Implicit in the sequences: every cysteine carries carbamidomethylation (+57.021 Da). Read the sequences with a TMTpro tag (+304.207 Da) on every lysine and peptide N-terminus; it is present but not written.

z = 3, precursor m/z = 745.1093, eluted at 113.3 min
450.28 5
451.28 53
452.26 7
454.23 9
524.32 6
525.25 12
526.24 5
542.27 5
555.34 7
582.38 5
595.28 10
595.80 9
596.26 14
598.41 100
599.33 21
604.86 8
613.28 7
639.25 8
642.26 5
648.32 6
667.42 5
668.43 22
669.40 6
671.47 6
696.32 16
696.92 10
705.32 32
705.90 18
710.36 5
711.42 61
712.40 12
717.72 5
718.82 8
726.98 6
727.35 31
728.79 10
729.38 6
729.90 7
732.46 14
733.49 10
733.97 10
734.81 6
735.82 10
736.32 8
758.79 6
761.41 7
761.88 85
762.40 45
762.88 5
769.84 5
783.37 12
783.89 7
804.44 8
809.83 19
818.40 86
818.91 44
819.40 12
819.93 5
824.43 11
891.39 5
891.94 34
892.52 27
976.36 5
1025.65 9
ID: LHLPIGDSASNLLFK
Confidence in the match: 99%
PTMs: only the fixed ones
Monoisotopic mass: 2232.3127 Da
Bond coverage: 8 of 14
From protein: CTP synthase 2 (CTPS2, Q9NRF8)
Position in protein: 270-284
Species: Homo sapiens
What each peak is: 451.28 y1; 598.41 y2; 711.42 y3; 824.43 y4; 1025.65 y6; 783.37 y12^2+; 555.34 b2; 668.43 b3; 604.86 b9^2+; 648.32 b10^2+; 705.32 b11^2+; 761.88 b12^2+; 818.40 b13^2+; 891.94 b14^2+; 595.80 b9-18^2+; 696.32 b11-18^2+; 452.26 y1 13C; 599.33 y2 13C; 669.40 b3 13C; 712.40 y3 13C

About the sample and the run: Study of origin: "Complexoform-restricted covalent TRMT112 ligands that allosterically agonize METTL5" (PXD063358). The sample material stems from Homo sapiens. Conditions of this sample: strain: Ramos; material: cells; extract: streptavidin enrichment of probe-labelled proteins (protein-directed ABPP); method: TMT multiplex, MS3, Orbitrap; multiplexed conditions: DMSO or competitors FWG-1A, FWG-1B, FWG-2A, FWG-2B (50 µM, 3 h) followed by alkyne probes FWG-3A, FWG-3B, FWG-4A, FWG-4B (10 µM, 1 h); fraction: 10. enzyme=trypsin. Fragmentation used: CID. Fragments were measured at unit resolution, so match them within 0.5 m/z.